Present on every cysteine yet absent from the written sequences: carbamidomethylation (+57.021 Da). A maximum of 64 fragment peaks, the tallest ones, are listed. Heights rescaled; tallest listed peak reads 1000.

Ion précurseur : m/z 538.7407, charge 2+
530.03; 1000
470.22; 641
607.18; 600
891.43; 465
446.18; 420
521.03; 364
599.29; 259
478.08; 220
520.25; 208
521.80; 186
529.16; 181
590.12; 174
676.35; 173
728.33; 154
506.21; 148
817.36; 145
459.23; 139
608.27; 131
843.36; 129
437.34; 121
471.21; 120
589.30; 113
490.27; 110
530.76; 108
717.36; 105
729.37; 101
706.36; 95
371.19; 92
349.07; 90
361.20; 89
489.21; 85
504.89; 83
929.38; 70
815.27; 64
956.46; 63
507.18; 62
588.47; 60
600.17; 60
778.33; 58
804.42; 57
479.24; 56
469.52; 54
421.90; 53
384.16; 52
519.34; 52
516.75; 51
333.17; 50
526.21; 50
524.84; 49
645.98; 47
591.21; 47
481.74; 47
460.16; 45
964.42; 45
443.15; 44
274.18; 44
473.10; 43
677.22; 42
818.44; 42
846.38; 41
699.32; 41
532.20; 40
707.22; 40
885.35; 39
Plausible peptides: {"VEAAVEESNE": "99%"}
Formula: C43H69N11O21
Protein: PetM of cytochrome b6/f complex subunit 7 (KP509_32G011800, A0A8T2QT78)
Residues: 116-125
Precursor neutral mass: 1075.467 Da
Labelled peaks: 349.07: y3, 371.19: b4, 470.22: b5, 471.21: b5 13C, 478.08: y4, 479.24: y4 13C, 530.03: precursor-H2O^2+, 590.12: y5-NH3, 591.21: y5-NH3 13C, 599.29: b6, 600.17: b6 13C, 607.18: y5, 608.27: y5 13C, 706.36: y6, 707.22: y6 13C, 728.33: b7, 815.27: b8, 929.38: b9

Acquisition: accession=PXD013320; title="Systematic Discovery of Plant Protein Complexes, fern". Species of origin: Ceratopteris richardii. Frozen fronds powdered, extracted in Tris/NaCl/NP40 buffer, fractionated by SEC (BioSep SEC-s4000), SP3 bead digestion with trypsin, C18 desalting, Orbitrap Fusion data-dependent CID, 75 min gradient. Experimental condition: run type: fraction series; material: frond extract; extract: native extract, size exclusion chromatography. Proteins were proteolysed with trypsin. Spectra from Orbitrap Fusion. Fragment m/z values are accurate only to about 0.5.